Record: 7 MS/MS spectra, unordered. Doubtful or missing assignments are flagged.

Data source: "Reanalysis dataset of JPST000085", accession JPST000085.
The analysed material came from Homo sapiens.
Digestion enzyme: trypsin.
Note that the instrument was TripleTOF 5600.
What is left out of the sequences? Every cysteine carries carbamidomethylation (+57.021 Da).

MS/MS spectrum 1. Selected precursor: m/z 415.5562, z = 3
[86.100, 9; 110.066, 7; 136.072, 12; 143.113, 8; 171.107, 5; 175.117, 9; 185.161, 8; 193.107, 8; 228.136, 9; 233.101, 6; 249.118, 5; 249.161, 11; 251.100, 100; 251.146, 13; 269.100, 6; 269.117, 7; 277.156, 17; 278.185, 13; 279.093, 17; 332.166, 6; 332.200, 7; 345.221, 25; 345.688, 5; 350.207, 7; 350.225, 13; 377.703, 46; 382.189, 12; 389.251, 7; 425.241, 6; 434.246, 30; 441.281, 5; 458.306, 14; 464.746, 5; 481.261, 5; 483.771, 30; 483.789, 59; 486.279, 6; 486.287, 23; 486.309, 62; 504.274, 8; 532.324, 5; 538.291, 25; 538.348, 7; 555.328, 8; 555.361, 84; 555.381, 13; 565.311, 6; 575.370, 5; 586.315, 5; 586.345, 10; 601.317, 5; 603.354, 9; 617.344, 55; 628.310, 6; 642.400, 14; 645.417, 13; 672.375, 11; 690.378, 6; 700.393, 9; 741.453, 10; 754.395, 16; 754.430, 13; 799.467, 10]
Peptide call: DYVLHMPTLR - 90%
Labelled peaks:
[86.100, 9 "n/a"; 110.066, 7 "n/a"; 136.072, 12 "n/a"; 143.113, 8 "n/a"; 171.107, 5 "n/a"; 175.117, 9 "y1"; 185.161, 8 "n/a"; 193.107, 8 "n/a"; 228.136, 9 "n/a"; 233.101, 6 "n/a"; 249.118, 5 "n/a"; 249.161, 11 "n/a"; 251.100, 100 "a2"; 251.146, 13 "n/a"; 269.100, 6 "n/a"; 269.117, 7 "n/a"; 277.156, 17 "n/a"; 278.185, 13 "n/a"; 279.093, 17 "b2"; 332.166, 6 "n/a"; 332.200, 7 "n/a"; 345.221, 25 "n/a"; 345.688, 5 "n/a"; 350.207, 7 "n/a"; 350.225, 13 "n/a"; 377.703, 46 "y6 2+"; 382.189, 12 "int(LHM)"; 389.251, 7 "y3"; 425.241, 6 "y7-H2O 2+"; 434.246, 30 "y7 2+"; 441.281, 5 "n/a"; 458.306, 14 "n/a"; 464.746, 5 "n/a"; 481.261, 5 "int(VLHM)"; 483.771, 30 "n/a"; 483.789, 59 "y8 2+"; 486.279, 6 "n/a"; 486.287, 23 "n/a"; 486.309, 62 "y4"; 504.274, 8 "n/a"; 532.324, 5 "n/a"; 538.291, 25 "n/a"; 538.348, 7 "n/a"; 555.328, 8 "n/a"; 555.361, 84 "n/a"; 555.381, 13 "n/a"; 565.311, 6 "y9 2+"; 575.370, 5 "n/a"; 586.315, 5 "n/a"; 586.345, 10 "n/a"; 601.317, 5 "n/a"; 603.354, 9 "n/a"; 617.344, 55 "y5"; 628.310, 6 "b5"; 642.400, 14 "n/a"; 645.417, 13 "n/a"; 672.375, 11 "n/a"; 690.378, 6 "n/a"; 700.393, 9 "n/a"; 741.453, 10 "n/a"; 754.395, 16 "y6"; 754.430, 13 "n/a"; 799.467, 10 "n/a"]

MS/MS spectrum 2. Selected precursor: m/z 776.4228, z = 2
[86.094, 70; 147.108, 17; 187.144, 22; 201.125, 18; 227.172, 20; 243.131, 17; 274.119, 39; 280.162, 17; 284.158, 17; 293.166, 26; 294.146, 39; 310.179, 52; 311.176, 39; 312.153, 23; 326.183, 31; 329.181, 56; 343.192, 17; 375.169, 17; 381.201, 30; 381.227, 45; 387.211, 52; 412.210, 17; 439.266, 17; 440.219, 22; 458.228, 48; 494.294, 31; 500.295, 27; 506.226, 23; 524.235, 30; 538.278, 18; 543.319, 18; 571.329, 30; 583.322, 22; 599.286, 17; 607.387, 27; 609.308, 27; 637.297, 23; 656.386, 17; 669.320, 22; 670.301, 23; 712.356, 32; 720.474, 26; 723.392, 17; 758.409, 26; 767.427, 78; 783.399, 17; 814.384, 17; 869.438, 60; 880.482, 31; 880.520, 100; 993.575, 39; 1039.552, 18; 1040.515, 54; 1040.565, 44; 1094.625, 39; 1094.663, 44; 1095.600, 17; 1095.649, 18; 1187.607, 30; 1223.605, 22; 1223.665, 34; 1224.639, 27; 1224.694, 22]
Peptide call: QSLETICLLLAYK - 99%
Labelled peaks:
[86.094, 70 "immonium L/I"; 147.108, 17 "n/a"; 187.144, 22 "n/a"; 201.125, 18 "n/a"; 227.172, 20 "n/a"; 243.131, 17 "n/a"; 274.119, 39 "n/a"; 280.162, 17 "n/a"; 284.158, 17 "n/a"; 293.166, 26 "n/a"; 294.146, 39 "n/a"; 310.179, 52 "y2"; 311.176, 39 "b3-H2O"; 312.153, 23 "b3-NH3"; 326.183, 31 "n/a"; 329.181, 56 "b3"; 343.192, 17 "n/a"; 375.169, 17 "int(TIC)"; 381.201, 30 "n/a"; 381.227, 45 "n/a"; 387.211, 52 "n/a"; 412.210, 17 "n/a"; 439.266, 17 "n/a"; 440.219, 22 "b4-H2O"; 458.228, 48 "b4"; 494.294, 31 "y4"; 500.295, 27 "n/a"; 506.226, 23 "n/a"; 524.235, 30 "n/a"; 538.278, 18 "n/a"; 543.319, 18 "n/a"; 571.329, 30 "n/a"; 583.322, 22 "n/a"; 599.286, 17 "n/a"; 607.387, 27 "y5"; 609.308, 27 "n/a"; 637.297, 23 "n/a"; 656.386, 17 "n/a"; 669.320, 22 "n/a"; 670.301, 23 "n/a"; 712.356, 32 "n/a"; 720.474, 26 "y6"; 723.392, 17 "n/a"; 758.409, 26 "n/a"; 767.427, 78 "parent-H2O 2+"; 783.399, 17 "n/a"; 814.384, 17 "b7-H2O"; 869.438, 60 "n/a"; 880.482, 31 "y7"; 880.520, 100 "n/a"; 993.575, 39 "y8"; 1039.552, 18 "n/a"; 1040.515, 54 "n/a"; 1040.565, 44 "b9-H2O"; 1094.625, 39 "y9"; 1094.663, 44 "n/a"; 1095.600, 17 "n/a"; 1095.649, 18 "n/a"; 1187.607, 30 "n/a"; 1223.605, 22 "n/a"; 1223.665, 34 "y10"; 1224.639, 27 "n/a"; 1224.694, 22 "n/a"]

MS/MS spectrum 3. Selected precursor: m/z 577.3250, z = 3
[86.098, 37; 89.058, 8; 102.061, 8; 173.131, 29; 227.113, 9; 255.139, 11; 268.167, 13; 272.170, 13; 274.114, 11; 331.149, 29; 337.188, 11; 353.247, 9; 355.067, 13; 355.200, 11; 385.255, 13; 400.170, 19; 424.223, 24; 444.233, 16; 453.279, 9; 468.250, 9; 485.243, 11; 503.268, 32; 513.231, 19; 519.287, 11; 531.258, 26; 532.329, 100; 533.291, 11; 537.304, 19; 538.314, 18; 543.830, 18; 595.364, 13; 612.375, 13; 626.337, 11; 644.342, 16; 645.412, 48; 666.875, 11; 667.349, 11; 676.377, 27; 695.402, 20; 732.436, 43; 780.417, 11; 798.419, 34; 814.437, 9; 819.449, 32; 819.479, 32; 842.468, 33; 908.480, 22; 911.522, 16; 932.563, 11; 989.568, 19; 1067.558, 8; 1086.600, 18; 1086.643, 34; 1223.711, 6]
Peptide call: SLCGIIPGLSSIFLPR - 99%
Labelled peaks:
[86.098, 37 "immonium L/I"; 89.058, 8 "n/a"; 102.061, 8 "n/a"; 173.131, 29 "a2"; 227.113, 9 "n/a"; 255.139, 11 "n/a"; 268.167, 13 "int(IPG)"; 272.170, 13 "y2"; 274.114, 11 "n/a"; 331.149, 29 "n/a"; 337.188, 11 "n/a"; 353.247, 9 "n/a"; 355.067, 13 "n/a"; 355.200, 11 "int(PGLS)"; 385.255, 13 "y3"; 400.170, 19 "b4-H2O"; 424.223, 24 "n/a"; 444.233, 16 "n/a"; 453.279, 9 "n/a"; 468.250, 9 "n/a"; 485.243, 11 "n/a"; 503.268, 32 "a5"; 513.231, 19 "n/a"; 519.287, 11 "n/a"; 531.258, 26 "b5"; 532.329, 100 "y4"; 533.291, 11 "n/a"; 537.304, 19 "n/a"; 538.314, 18 "n/a"; 543.830, 18 "y10 2+"; 595.364, 13 "n/a"; 612.375, 13 "n/a"; 626.337, 11 "b6-H2O"; 644.342, 16 "b6"; 645.412, 48 "y5"; 666.875, 11 "n/a"; 667.349, 11 "n/a"; 676.377, 27 "n/a"; 695.402, 20 "n/a"; 732.436, 43 "y6"; 780.417, 11 "b8-H2O"; 798.419, 34 "b8"; 814.437, 9 "n/a"; 819.449, 32 "n/a"; 819.479, 32 "y7"; 842.468, 33 "n/a"; 908.480, 22 "n/a"; 911.522, 16 "n/a"; 932.563, 11 "y8"; 989.568, 19 "y9"; 1067.558, 8 "b11-H2O"; 1086.600, 18 "n/a"; 1086.643, 34 "y10"; 1223.711, 6 "n/a"]

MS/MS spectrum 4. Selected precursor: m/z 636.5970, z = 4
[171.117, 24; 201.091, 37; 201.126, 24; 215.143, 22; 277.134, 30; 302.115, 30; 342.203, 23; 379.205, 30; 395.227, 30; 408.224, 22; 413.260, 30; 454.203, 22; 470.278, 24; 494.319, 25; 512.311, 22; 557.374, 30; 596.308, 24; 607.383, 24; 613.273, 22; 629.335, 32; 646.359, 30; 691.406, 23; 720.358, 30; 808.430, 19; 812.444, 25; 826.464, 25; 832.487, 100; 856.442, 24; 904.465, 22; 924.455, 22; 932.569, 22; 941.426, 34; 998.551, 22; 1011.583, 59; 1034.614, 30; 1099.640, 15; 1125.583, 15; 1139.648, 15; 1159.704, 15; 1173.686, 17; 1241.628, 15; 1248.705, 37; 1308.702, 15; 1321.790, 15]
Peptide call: ELGLVDGQELAVADVTTPQTVLFK - 60%
Labelled peaks:
[171.117, 24 "n/a"; 201.091, 37 "n/a"; 201.126, 24 "n/a"; 215.143, 22 "a2"; 277.134, 30 "n/a"; 302.115, 30 "n/a"; 342.203, 23 "n/a"; 379.205, 30 "n/a"; 395.227, 30 "b4-H2O"; 408.224, 22 "n/a"; 413.260, 30 "n/a"; 454.203, 22 "n/a"; 470.278, 24 "n/a"; 494.319, 25 "n/a"; 512.311, 22 "b5"; 557.374, 30 "n/a"; 596.308, 24 "n/a"; 607.383, 24 "y5"; 613.273, 22 "n/a"; 629.335, 32 "n/a"; 646.359, 30 "n/a"; 691.406, 23 "n/a"; 720.358, 30 "n/a"; 808.430, 19 "n/a"; 812.444, 25 "n/a"; 826.464, 25 "n/a"; 832.487, 100 "y7"; 856.442, 24 "n/a"; 904.465, 22 "n/a"; 924.455, 22 "n/a"; 932.569, 22 "n/a"; 941.426, 34 "n/a"; 998.551, 22 "n/a"; 1011.583, 59 "n/a"; 1034.614, 30 "n/a"; 1099.640, 15 "n/a"; 1125.583, 15 "b11"; 1139.648, 15 "n/a"; 1159.704, 15 "n/a"; 1173.686, 17 "n/a"; 1241.628, 15 "n/a"; 1248.705, 37 "y11"; 1308.702, 15 "n/a"; 1321.790, 15 "n/a"]

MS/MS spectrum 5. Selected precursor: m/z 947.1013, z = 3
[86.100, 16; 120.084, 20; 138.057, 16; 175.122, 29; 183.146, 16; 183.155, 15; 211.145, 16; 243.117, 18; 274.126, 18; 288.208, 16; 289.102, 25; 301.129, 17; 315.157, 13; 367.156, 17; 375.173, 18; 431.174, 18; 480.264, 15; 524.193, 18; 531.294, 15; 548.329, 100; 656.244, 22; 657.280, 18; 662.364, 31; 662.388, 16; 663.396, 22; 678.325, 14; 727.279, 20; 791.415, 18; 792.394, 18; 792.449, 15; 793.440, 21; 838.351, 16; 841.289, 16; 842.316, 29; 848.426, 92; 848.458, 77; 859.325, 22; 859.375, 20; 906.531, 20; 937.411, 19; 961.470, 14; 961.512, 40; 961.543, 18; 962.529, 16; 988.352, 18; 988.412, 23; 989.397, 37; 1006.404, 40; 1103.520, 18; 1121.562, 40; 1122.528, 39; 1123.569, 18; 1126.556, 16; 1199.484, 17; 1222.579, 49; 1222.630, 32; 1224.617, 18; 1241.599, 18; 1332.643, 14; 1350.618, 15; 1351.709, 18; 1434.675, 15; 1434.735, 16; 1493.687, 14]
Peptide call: QNWEDADFPILCQTCLGENPYIR - 99%
Labelled peaks:
[86.100, 16 "immonium L/I"; 120.084, 20 "immonium F"; 138.057, 16 "n/a"; 175.122, 29 "y1"; 183.146, 16 "n/a"; 183.155, 15 "n/a"; 211.145, 16 "n/a"; 243.117, 18 "n/a"; 274.126, 18 "n/a"; 288.208, 16 "y2"; 289.102, 25 "n/a"; 301.129, 17 "n/a"; 315.157, 13 "n/a"; 367.156, 17 "n/a"; 375.173, 18 "int(TCL)"; 431.174, 18 "n/a"; 480.264, 15 "n/a"; 524.193, 18 "n/a"; 531.294, 15 "y4-NH3"; 548.329, 100 "y4"; 656.244, 22 "b5-NH3"; 657.280, 18 "n/a"; 662.364, 31 "y5"; 662.388, 16 "n/a"; 663.396, 22 "n/a"; 678.325, 14 "n/a"; 727.279, 20 "b6-NH3"; 791.415, 18 "y6"; 792.394, 18 "n/a"; 792.449, 15 "n/a"; 793.440, 21 "n/a"; 838.351, 16 "n/a"; 841.289, 16 "n/a"; 842.316, 29 "b7-NH3"; 848.426, 92 "y7"; 848.458, 77 "n/a"; 859.325, 22 "b7"; 859.375, 20 "n/a"; 906.531, 20 "n/a"; 937.411, 19 "n/a"; 961.470, 14 "n/a"; 961.512, 40 "y8"; 961.543, 18 "n/a"; 962.529, 16 "n/a"; 988.352, 18 "n/a"; 988.412, 23 "b8-H2O"; 989.397, 37 "n/a"; 1006.404, 40 "b8"; 1103.520, 18 "y9-H2O"; 1121.562, 40 "y9"; 1122.528, 39 "n/a"; 1123.569, 18 "n/a"; 1126.556, 16 "n/a"; 1199.484, 17 "b10-NH3"; 1222.579, 49 "y10"; 1222.630, 32 "n/a"; 1224.617, 18 "n/a"; 1241.599, 18 "n/a"; 1332.643, 14 "y11-H2O"; 1350.618, 15 "n/a"; 1351.709, 18 "n/a"; 1434.675, 15 "n/a"; 1434.735, 16 "n/a"; 1493.687, 14 "y12-NH3"]

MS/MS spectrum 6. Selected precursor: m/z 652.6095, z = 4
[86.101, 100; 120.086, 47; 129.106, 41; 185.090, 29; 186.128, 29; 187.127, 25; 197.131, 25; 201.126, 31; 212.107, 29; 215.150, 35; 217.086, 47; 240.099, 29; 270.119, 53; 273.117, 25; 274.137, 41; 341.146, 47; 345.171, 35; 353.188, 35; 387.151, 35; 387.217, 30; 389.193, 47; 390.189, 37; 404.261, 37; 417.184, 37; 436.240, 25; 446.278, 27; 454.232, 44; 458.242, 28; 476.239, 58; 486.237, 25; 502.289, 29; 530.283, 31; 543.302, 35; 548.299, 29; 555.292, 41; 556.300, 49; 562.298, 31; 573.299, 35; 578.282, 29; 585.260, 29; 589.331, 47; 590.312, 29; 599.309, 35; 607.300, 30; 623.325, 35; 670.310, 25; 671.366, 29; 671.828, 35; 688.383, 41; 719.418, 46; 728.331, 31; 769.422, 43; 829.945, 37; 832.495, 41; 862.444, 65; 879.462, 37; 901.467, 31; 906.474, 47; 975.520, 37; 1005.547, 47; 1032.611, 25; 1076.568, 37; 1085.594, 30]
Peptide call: KVSSLFGILSPSSDLTLSSVLWDR - 90%
Labelled peaks:
[86.101, 100 "n/a"; 120.086, 47 "n/a"; 129.106, 41 "n/a"; 185.090, 29 "n/a"; 186.128, 29 "n/a"; 187.127, 25 "n/a"; 197.131, 25 "n/a"; 201.126, 31 "n/a"; 212.107, 29 "n/a"; 215.150, 35 "n/a"; 217.086, 47 "n/a"; 240.099, 29 "n/a"; 270.119, 53 "n/a"; 273.117, 25 "y2-NH3"; 274.137, 41 "n/a"; 341.146, 47 "n/a"; 345.171, 35 "n/a"; 353.188, 35 "n/a"; 387.151, 35 "n/a"; 387.217, 30 "n/a"; 389.193, 47 "n/a"; 390.189, 37 "n/a"; 404.261, 37 "n/a"; 417.184, 37 "n/a"; 436.240, 25 "n/a"; 446.278, 27 "n/a"; 454.232, 44 "n/a"; 458.242, 28 "n/a"; 476.239, 58 "n/a"; 486.237, 25 "n/a"; 502.289, 29 "n/a"; 530.283, 31 "y9-NH3 2+"; 543.302, 35 "n/a"; 548.299, 29 "n/a"; 555.292, 41 "n/a"; 556.300, 49 "n/a"; 562.298, 31 "n/a"; 573.299, 35 "n/a"; 578.282, 29 "n/a"; 585.260, 29 "n/a"; 589.331, 47 "n/a"; 590.312, 29 "n/a"; 599.309, 35 "n/a"; 607.300, 30 "n/a"; 623.325, 35 "n/a"; 670.310, 25 "n/a"; 671.366, 29 "n/a"; 671.828, 35 "n/a"; 688.383, 41 "y5"; 719.418, 46 "b7"; 728.331, 31 "n/a"; 769.422, 43 "n/a"; 829.945, 37 "n/a"; 832.495, 41 "b8"; 862.444, 65 "y7"; 879.462, 37 "y16-H2O 2+"; 901.467, 31 "n/a"; 906.474, 47 "n/a"; 975.520, 37 "y8"; 1005.547, 47 "n/a"; 1032.611, 25 "b10"; 1076.568, 37 "y9"; 1085.594, 30 "n/a"]

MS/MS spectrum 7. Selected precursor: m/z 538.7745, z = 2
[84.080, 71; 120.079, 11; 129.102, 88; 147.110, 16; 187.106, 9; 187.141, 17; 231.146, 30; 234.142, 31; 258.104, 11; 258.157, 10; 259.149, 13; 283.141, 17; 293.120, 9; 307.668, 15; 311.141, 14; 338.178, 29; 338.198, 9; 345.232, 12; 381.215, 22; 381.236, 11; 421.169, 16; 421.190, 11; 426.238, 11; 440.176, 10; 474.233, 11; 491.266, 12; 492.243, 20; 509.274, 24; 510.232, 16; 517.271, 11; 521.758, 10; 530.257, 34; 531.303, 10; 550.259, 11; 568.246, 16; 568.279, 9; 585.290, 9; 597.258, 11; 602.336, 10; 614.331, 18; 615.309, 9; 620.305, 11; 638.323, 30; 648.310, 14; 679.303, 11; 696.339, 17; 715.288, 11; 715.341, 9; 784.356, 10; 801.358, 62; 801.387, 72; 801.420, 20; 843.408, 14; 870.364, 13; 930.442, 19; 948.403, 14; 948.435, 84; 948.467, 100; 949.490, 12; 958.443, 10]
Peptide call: KFYEQFSK - 99%
Labelled peaks:
[84.080, 71 "immonium K-NH3"; 120.079, 11 "immonium F"; 129.102, 88 "y1-H2O"; 147.110, 16 "y1"; 187.106, 9 "n/a"; 187.141, 17 "n/a"; 231.146, 30 "n/a"; 234.142, 31 "y2"; 258.104, 11 "n/a"; 258.157, 10 "b2-H2O"; 259.149, 13 "b2-NH3"; 283.141, 17 "n/a"; 293.120, 9 "n/a"; 307.668, 15 "n/a"; 311.141, 14 "n/a"; 338.178, 29 "n/a"; 338.198, 9 "n/a"; 345.232, 12 "n/a"; 381.215, 22 "y3"; 381.236, 11 "n/a"; 421.169, 16 "n/a"; 421.190, 11 "n/a"; 426.238, 11 "n/a"; 440.176, 10 "n/a"; 474.233, 11 "n/a"; 491.266, 12 "y4-H2O"; 492.243, 20 "y4-NH3"; 509.274, 24 "y4"; 510.232, 16 "n/a"; 517.271, 11 "n/a"; 521.758, 10 "n/a"; 530.257, 34 "parent-NH3 2+"; 531.303, 10 "n/a"; 550.259, 11 "n/a"; 568.246, 16 "int(FYEQ)"; 568.279, 9 "b4"; 585.290, 9 "n/a"; 597.258, 11 "n/a"; 602.336, 10 "n/a"; 614.331, 18 "n/a"; 615.309, 9 "n/a"; 620.305, 11 "y5-H2O"; 638.323, 30 "y5"; 648.310, 14 "n/a"; 679.303, 11 "b5-NH3"; 696.339, 17 "b5"; 715.288, 11 "n/a"; 715.341, 9 "n/a"; 784.356, 10 "y6-NH3"; 801.358, 62 "n/a"; 801.387, 72 "y6"; 801.420, 20 "n/a"; 843.408, 14 "b6"; 870.364, 13 "n/a"; 930.442, 19 "b7"; 948.403, 14 "n/a"; 948.435, 84 "n/a"; 948.467, 100 "n/a"; 949.490, 12 "n/a"; 958.443, 10 "n/a"]